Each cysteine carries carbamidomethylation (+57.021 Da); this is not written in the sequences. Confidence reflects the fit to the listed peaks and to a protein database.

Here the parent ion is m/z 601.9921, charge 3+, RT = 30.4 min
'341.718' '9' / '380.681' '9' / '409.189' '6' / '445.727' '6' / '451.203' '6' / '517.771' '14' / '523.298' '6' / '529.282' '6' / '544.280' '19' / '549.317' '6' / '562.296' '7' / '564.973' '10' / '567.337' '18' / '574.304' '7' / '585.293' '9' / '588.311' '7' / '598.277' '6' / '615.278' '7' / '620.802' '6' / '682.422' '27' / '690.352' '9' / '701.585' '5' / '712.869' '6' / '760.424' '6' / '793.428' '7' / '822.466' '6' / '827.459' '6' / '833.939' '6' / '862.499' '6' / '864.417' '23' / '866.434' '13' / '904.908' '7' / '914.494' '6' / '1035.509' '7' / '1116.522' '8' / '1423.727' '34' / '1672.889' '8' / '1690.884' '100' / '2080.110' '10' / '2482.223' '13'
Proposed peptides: {"IPGIFELGISSQSDRGK": 0.99}
Mass error: +1.0 ppm | Bond coverage: 8 of 16 | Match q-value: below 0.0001 | Protein match: Complement component C8 beta chain (C8B, P07358) | Taxon: Homo sapiens | Residues the ladder does not order: P2-I4, F5-E6, S13-K17
Fragment ions: 380.681 y7-NH3++ | 517.771 y10++ | 544.280 y5-H2O | 562.296 y5 | 574.304 y11++ | 690.352 y6 | 827.459 b8 | 864.417 y8 | 1423.727 y13 | 1672.889 y16-H2O | 1690.884 y16

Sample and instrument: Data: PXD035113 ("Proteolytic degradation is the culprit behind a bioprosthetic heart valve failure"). The biological material was derived from Homo sapiens. Enzyme: trypsin. Mass spectrometer: maXis.